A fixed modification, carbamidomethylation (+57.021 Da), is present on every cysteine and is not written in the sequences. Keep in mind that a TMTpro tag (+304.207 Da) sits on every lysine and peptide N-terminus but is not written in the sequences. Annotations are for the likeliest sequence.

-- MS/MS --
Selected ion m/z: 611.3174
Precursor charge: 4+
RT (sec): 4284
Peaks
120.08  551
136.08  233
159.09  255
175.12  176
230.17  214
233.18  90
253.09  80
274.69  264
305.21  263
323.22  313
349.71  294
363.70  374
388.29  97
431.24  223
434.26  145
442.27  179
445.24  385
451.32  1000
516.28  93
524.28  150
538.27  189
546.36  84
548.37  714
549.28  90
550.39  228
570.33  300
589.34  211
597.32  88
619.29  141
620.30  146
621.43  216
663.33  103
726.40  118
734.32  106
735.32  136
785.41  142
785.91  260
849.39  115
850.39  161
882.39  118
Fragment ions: y1 +K 451.32 | y2 +P 548.37 | y2^2 274.69 | b1 +H 442.27 | b2 +F 589.34 | b3 +H 726.40 | b3^2 363.70 | b4^2 +Y 445.24 | b5^2 +W 538.27 | F immonium 120.08 | Y immonium 136.08 | W immonium 159.09 | tag ion 305.21
Candidates, best first:
1. HFHYWFVESQNDPK	99%
PTMs: only the fixed ones | Error: -0.4 ppm | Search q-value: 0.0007

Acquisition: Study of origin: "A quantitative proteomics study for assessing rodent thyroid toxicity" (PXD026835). The sample was taken from Rattus norvegicus. Recorded for this sample: strain: Wistar (RjHan:WI), male; material: liver; fraction: 2. The peptides result from digestion with trypsin. Precursors were fragmented using HCD; instrument: Q Exactive HF.